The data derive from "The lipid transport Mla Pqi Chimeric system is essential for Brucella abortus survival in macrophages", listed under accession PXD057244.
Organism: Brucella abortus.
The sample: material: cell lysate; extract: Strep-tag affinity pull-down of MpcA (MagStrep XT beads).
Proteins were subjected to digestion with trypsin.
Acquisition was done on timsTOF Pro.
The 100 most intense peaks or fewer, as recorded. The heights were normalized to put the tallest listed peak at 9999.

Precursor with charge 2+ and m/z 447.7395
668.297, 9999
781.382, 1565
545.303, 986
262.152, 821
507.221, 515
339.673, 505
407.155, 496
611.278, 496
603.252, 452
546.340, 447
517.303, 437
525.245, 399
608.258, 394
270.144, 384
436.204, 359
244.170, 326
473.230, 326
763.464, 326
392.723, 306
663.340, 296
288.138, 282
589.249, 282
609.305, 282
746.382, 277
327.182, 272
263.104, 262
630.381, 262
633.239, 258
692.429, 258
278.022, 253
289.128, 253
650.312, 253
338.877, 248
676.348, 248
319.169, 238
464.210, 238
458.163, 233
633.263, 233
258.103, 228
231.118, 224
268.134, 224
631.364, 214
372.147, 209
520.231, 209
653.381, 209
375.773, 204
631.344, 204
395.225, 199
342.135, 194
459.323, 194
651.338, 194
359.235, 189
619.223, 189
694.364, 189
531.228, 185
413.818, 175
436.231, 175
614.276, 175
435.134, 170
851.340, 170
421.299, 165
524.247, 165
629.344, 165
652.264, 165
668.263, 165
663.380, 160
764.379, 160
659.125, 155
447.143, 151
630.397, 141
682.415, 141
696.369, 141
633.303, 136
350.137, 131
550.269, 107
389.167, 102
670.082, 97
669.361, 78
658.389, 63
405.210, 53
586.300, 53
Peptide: LIGSFDSR - 99%
Mods: none
Molecular formula: C39H63N11O13
Error: +4.2 ppm
Matched intensity: 46%
Source protein: histidine kinase (ntrY, Q57D22)
Protein's organism: Brucella abortus
Peak annotations: y2+ (262.152); int(FD) (263.104); int(SFD) (350.137); int(IGSF) (405.210); int(GSFD) (407.155); y4-NH3+ (507.221); y4+ (524.247); y5+ (611.278); y6+ (668.297); y7+ (781.382)